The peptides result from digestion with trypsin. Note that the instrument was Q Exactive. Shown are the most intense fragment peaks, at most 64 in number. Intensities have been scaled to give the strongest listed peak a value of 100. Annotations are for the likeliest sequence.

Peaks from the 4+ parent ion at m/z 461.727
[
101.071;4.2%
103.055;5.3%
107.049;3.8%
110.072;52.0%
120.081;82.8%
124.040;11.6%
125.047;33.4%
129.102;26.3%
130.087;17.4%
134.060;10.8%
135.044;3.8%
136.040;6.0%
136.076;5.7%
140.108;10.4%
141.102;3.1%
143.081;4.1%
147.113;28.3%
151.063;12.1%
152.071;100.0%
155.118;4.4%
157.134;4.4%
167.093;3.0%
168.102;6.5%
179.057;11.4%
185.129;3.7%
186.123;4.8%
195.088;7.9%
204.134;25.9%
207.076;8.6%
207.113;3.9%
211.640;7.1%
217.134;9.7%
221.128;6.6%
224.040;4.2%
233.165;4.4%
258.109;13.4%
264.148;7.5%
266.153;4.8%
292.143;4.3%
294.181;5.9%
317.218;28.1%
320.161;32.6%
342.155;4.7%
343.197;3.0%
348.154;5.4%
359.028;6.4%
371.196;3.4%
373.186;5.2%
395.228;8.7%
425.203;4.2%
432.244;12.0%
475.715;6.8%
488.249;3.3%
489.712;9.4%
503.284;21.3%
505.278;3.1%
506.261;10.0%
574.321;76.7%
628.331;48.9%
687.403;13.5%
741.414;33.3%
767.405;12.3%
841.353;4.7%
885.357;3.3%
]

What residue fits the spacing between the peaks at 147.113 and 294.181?
They sit 147.068 apart, and that matches phenylalanine (F) (residue mass 147.068).

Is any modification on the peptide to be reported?
No reportable modification.

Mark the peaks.
mz,ion
120.081,immonium F
110.072,immonium H
147.113,y1
129.102,y1-H2O
130.087,y1-NH3
767.405,y6
506.261,y4-NH3
489.712,b8^2
395.228,y3
294.181,y2
373.186,PFQ internal
841.353,b7
342.155,b3
101.071,immonium Q
505.278,y4-H2O

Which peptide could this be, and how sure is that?
FGHQQNEHVPFQTFK
Confidence: 99%
Not ruled out: none close